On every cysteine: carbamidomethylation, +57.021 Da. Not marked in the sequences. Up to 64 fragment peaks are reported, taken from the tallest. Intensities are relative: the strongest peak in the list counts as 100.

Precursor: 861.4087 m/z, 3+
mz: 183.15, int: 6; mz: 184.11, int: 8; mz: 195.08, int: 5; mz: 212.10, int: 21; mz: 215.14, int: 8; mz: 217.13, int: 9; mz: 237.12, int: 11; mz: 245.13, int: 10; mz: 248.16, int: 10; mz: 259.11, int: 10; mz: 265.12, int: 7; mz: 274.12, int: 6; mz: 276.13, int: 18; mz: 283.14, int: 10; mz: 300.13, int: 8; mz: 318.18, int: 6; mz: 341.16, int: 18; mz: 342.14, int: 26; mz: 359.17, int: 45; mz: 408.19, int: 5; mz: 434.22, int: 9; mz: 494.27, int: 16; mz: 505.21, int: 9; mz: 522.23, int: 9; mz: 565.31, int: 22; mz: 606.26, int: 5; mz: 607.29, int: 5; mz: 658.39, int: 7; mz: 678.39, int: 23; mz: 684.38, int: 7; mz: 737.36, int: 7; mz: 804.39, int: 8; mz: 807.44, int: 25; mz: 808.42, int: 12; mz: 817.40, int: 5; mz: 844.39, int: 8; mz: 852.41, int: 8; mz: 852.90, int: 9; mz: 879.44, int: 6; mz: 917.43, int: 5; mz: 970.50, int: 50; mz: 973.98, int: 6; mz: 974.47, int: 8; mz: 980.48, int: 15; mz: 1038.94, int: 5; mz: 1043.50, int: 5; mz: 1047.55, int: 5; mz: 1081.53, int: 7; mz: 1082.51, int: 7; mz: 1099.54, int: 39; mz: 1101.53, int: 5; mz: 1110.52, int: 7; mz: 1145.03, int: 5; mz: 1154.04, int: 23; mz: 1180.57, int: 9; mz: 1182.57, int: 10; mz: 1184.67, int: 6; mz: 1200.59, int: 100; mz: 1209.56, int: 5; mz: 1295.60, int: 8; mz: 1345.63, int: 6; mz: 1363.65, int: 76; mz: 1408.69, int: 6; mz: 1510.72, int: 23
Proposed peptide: FQSGSELDFYIDHDMIHIADTK
ID confidence: 0.90
Mods: none
Molecular formula: C115H168N28O38S
Monoisotopic mass: 2581.1795 Da
Mass error: +9.6 ppm
Share of listed intensity explained: 15%
Bond coverage: 11 of 21
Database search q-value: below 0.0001
Protein: Eukaryotic translation initiation factor 3 subunit L (100114220, A0A7M7G384)
Residues: 493-514
Order not fixed by the main ion series: F1-Q2, S3-E6, D8-Y10, D14-I16, H17-I18, T21-K22
Interpreted peaks: y2 (248.16), b2-NH3 (259.11), b2 (276.13), y4 (434.22), y6 (684.38), y15++ (917.43), y16++ (973.98), y9 (1043.50), y19-H2O++ (1101.53), b19++ (1110.52), y20-H2O++ (1145.03), y20++ (1154.04), y10 (1180.57), b21-H2O++ (1209.56), y11 (1295.60), y12 (1408.69)

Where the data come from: The biological material was derived from Nasonia vitripennis. Digestion: trypsin. The mass spectrometer used for acquisition was Q Exactive HF.